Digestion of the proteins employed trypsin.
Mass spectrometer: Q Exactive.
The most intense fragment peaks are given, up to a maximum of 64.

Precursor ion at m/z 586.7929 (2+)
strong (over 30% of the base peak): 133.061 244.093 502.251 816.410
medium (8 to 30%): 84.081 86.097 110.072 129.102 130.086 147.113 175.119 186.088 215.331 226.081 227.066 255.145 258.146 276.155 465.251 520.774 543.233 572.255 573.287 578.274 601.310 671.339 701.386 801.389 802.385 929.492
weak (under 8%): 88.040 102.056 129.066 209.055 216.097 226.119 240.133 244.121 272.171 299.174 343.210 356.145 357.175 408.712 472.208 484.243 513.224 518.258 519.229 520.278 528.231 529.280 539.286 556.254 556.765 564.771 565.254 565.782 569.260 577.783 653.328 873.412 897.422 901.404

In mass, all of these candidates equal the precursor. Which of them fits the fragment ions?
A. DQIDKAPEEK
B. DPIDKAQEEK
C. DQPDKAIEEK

Option: A; peptide: DQIDKAPEEK.

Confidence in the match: 99%
Assigned peaks:
mz,ion
84.081,K-NH3 immonium
86.097,L/I immonium
88.040,a1
102.056,E immonium
129.102,y1-H2O
130.086,y1-NH3
147.113,y1
216.097,a2
226.081,b2-H2O
227.066,b2-NH3
244.093,b2
258.146,y2-H2O
276.155,y2
356.145,internal-PEE
357.175,b3
408.712,y7++
465.251,y8++
472.208,b4
484.243,y4-H2O
502.251,y4
520.278,y9-H2O++
520.774,y9-NH3++
529.280,y9++
556.254,y5-NH3
573.287,y5
577.783,p-H2O++
578.274,p-NH3++
653.328,b6-H2O
671.339,b6
701.386,y6
816.410,y7
897.422,b8
929.492,y8